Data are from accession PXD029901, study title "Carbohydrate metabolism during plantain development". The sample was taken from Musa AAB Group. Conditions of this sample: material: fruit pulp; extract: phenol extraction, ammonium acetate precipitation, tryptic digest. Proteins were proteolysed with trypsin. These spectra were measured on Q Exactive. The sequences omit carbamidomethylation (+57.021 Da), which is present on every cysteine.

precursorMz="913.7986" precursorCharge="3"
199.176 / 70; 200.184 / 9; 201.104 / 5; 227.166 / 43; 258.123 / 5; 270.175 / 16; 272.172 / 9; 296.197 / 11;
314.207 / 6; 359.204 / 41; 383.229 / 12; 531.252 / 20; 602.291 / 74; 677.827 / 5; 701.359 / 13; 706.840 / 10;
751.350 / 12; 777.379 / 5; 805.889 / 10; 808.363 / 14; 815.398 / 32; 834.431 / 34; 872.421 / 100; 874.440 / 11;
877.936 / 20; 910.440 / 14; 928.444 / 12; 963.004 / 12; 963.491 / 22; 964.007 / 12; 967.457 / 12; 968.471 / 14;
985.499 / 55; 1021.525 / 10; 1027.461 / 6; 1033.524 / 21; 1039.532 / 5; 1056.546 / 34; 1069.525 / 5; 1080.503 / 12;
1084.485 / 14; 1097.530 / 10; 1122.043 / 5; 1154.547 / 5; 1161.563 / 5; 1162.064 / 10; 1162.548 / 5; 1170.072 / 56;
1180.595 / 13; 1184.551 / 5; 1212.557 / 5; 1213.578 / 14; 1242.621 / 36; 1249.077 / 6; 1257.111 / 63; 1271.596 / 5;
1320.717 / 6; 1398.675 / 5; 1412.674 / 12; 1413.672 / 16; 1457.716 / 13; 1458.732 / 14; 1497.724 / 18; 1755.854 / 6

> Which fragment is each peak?
y(9) (872.421) | y(6) (602.291) | y(24)^2+ (1257.111) | y(22)^2+ (1170.072) | y(10) (985.499) | y(3) (359.204) | y(12) (1242.621) | y(11) (1056.546) | y(8) (815.398) | y(5) (531.252) | b(16)^2+ (877.936) | y(23)^2+ (1213.578) | y(10)-NH3 (968.471) | y(7) (701.359) | b(18)^2+ (963.004) | b(4)-H2O (383.229) | b(3)-H2O (296.197) | y(22)-NH3^2+ 13C (1162.064) | y(2) (272.172) | b(3) (314.207) | y(20)-NH3^2+ (1069.525) | y(22)-NH3^2+ (1161.563) | y(11)-NH3 (1039.532) | b(13) (1398.675) | internal WA (258.123)

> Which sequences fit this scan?
LLSSPSDDVREQAVWALGNVAGDSPR
Posterior probability: 99%

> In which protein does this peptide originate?
Importin subunit alpha (GSMUA_340000.1, A0A8D6ZJ69, Musa acuminata), residues 167 to 192 (not unique: other genes encoding it, 9).

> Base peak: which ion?
Peak at m/z 872.421, assigned y(9): the last 9 residues (GNVAGDSPR), charge 1+.